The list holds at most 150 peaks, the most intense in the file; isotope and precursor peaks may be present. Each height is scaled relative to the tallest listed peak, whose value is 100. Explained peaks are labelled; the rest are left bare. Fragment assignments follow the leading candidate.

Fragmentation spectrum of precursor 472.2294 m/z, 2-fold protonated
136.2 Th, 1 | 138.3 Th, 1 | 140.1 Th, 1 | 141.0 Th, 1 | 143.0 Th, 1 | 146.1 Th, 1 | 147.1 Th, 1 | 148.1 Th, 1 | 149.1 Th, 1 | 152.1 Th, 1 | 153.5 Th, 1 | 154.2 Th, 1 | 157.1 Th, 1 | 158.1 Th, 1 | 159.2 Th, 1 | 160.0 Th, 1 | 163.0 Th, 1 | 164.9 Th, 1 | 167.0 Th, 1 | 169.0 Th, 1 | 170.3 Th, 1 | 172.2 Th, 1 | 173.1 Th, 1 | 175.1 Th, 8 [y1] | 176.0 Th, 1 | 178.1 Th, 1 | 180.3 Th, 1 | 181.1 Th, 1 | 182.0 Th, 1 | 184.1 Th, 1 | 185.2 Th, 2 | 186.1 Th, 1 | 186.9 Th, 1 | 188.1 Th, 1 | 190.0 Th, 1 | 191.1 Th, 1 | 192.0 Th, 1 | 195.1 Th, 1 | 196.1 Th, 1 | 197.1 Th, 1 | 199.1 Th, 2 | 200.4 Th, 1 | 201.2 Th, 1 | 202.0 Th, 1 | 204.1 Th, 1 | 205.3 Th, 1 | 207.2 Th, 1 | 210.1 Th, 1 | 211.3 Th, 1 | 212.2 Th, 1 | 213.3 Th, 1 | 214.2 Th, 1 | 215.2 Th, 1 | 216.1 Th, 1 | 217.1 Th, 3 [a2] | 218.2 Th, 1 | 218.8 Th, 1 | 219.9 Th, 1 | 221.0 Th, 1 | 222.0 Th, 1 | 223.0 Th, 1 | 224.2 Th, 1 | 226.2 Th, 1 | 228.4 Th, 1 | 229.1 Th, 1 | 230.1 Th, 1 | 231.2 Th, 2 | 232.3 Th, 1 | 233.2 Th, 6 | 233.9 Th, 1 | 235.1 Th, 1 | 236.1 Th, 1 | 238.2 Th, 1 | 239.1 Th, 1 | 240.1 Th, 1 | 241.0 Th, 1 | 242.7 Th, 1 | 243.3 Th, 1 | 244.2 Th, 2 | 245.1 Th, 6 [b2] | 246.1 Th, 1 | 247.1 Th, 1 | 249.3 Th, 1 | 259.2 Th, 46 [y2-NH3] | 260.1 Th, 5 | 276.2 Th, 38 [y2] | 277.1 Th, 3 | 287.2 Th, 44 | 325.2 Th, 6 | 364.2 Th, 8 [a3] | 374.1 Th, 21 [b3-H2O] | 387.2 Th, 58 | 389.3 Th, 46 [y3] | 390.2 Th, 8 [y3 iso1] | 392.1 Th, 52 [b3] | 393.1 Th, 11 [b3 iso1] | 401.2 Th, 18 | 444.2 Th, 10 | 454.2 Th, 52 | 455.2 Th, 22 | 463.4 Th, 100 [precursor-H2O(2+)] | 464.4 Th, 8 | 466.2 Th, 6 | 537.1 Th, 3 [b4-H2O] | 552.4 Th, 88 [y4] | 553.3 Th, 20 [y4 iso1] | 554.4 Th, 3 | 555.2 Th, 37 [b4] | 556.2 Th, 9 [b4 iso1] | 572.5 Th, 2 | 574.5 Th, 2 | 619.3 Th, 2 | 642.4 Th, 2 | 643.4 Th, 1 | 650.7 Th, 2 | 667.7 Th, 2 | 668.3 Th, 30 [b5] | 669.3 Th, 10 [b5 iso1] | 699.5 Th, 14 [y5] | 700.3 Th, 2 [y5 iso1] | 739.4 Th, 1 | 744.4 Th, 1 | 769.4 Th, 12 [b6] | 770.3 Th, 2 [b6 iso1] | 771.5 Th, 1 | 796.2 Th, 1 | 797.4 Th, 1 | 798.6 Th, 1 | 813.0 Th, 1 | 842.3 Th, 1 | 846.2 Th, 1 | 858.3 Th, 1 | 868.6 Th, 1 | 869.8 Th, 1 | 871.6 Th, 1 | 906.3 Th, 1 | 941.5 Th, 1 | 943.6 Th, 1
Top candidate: (fo)-DTFYITR
Confidence in the match: 0.70
Next best: DT(fo)FYITR [0.15]
These differ only in where the modification sits.
Protein: Actin-like protein ARP9 (ARP9, Q05123) | Position in protein: 445-451 | Organism: Saccharomyces cerevisiae | Measured neutral mass: 942.444 Da

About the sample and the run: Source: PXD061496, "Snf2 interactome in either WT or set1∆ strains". Sample source (organism): Saccharomyces cerevisiae. Conditions of this sample: material: Snf2-GFP affinity purification; extract: GFP nanobody pull-down, in-gel trypsin digest. Protease used: trypsin. The instrument used was Orbitrap Fusion. Expect fragment mass errors of up to 0.5 m/z.